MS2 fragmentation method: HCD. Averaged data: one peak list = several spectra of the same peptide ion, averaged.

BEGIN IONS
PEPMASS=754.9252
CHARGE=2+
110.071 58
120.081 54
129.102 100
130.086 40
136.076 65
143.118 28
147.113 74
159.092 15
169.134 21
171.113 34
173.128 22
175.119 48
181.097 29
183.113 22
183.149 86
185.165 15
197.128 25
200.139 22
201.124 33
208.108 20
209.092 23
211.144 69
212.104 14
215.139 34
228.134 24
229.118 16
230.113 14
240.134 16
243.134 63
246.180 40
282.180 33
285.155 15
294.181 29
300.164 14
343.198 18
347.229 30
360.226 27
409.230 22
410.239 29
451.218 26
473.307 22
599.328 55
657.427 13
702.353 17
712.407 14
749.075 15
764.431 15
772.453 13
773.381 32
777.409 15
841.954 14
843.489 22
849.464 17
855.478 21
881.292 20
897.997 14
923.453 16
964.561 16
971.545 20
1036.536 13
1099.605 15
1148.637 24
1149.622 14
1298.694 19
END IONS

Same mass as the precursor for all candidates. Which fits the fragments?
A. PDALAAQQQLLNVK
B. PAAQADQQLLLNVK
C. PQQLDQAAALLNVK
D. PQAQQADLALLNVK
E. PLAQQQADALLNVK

E, i.e. PLAQQQADALLNVK. Matched b and y ions by option: 7 for A, 8 for B, 8 for C, 8 for D and 16 for E.

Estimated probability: 99%
Peak assignments:
129.10 → y1-H2O+
183.15 → a2+
147.11 → y1+
211.14 → b2+
130.09 → y1-NH3+
246.18 → y2+
282.18 → b3+
410.24 → b4+
360.23 → y3+
843.49 → y8+
473.31 → y4+
971.55 → y9+
1298.69 → y12+
343.20 → y3-NH3+
923.45 → b9+
1099.61 → y10+
1149.62 → b11+
657.43 → y6+
1036.54 → b10+
772.45 → y7+